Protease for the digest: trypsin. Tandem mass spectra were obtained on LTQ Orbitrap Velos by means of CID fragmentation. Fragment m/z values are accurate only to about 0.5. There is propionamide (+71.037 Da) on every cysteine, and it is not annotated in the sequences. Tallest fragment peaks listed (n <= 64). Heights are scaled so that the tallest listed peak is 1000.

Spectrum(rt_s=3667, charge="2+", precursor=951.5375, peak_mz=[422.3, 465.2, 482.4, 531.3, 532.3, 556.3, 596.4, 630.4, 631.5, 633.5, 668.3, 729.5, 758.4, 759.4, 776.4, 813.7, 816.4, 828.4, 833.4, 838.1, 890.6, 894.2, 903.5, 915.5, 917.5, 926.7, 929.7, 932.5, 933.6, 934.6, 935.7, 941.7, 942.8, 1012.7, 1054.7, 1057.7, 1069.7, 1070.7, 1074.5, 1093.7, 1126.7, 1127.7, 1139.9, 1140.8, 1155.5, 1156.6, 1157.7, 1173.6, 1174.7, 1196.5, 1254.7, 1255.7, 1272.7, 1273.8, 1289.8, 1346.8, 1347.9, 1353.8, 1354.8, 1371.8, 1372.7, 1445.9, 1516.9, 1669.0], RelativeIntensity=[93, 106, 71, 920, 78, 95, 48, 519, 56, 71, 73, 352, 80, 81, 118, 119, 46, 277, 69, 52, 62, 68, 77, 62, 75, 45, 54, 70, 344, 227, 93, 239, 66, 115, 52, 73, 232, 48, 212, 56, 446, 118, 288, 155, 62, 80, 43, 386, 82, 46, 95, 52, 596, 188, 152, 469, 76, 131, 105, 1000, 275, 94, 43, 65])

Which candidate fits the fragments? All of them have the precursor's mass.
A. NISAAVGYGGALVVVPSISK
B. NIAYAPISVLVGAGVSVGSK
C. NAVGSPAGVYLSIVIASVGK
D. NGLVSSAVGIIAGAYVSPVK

Answer: A
Matches (b and y ions) = 24 for A, 7 for B, 1 for C and 4 for D.

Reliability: 99%
Assigned peaks: y5 at 531.3, y5 13C at 532.3, b6 at 556.3, b7-NH3 at 596.4, y6 at 630.4, y6 13C at 631.5, y7 at 729.5, b8-H2O at 758.4, b8-NH3 at 759.4, b8 at 776.4, b9-NH3 at 816.4, y8 at 828.4, b9 at 833.4, y18²⁺ at 838.1, b10 at 890.6, y9 at 941.7, y9 13C at 942.8, y10 at 1012.7, y11 at 1069.7, y11 13C at 1070.7, b12 at 1074.5, y12 at 1126.7, y12 13C at 1127.7, b13-H2O at 1155.5, b13-NH3 at 1156.6, b13-NH3 13C at 1157.7, b13 at 1173.6, b13 13C at 1174.7, b14-H2O at 1254.7, b14 at 1272.7, b14 13C at 1273.8, y13 at 1289.8, y14 at 1346.8, y14 13C at 1347.9, b15-H2O at 1353.8, b15 at 1371.8, b15 13C at 1372.7, y15 at 1445.9, y16 at 1516.9, b18 at 1669.0